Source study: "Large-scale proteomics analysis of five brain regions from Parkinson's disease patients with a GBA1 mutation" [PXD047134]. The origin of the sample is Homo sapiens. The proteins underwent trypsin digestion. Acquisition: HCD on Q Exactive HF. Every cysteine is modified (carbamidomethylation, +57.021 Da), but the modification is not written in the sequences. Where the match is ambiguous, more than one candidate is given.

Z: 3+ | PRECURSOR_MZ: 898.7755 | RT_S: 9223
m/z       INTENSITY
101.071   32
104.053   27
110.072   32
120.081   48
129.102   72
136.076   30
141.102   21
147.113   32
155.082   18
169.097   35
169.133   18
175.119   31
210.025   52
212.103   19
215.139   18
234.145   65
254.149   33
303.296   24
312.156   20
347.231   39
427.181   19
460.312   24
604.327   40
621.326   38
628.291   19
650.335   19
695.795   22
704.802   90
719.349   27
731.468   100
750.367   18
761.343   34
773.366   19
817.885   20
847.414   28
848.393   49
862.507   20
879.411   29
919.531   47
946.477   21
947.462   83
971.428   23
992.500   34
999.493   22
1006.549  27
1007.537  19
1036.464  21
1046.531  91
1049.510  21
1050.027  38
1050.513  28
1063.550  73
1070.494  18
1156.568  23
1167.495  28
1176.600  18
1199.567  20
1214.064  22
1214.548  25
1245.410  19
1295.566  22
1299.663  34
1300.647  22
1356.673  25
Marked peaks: 175.119 is y1 +R, 971.428 is y8, 1070.494 is y9 +V, 1049.510 is y18++, 1156.568 is y20++ +DV, 1214.064 is y21++ +D, 169.097 is b2 +AP, 1356.673 is b13-H2O, 141.102 is a2, 110.072 is imm(H), 136.076 is imm(Y)
Peptide candidates:
#1 APVDDVTLDYLTALHVAAHCGHYR, probability 90%
Calculated mass: 2693.3020 Da | Bond coverage: 7 of 23 | Residues the ladder does not order: A1-P2, D5-V6, T7-H15, A17-Y23
Further peaks fit a co-eluting peptide: EHSSEHVTESVADLLALEEPVDYK (3+), giving 147.113 is y1, 621.326 is y5, 750.367 is y6, 879.411 is y7, 992.500 is y8